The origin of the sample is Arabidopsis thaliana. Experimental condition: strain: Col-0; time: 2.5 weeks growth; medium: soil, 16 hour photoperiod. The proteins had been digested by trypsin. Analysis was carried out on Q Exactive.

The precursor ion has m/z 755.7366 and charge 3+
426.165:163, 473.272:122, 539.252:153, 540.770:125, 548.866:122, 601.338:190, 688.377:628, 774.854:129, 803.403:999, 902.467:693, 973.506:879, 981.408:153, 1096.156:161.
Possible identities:
1) FDYILTQQALVAVDSGAAINR 90%
Theoretical neutral mass: 2264.1801 Da; Intensity explained: 82%; Bond coverage: 7 of 20; Protein: Ketol-acid reductoisomerase, chloroplastic (At3g58610, Q05758); Protein positions: 526-546
Identified fragments: b3 = 426.165; b4 = 539.252; y6 = 601.338; y7 = 688.377; y8 = 803.403; y9 = 902.467; y10 = 973.506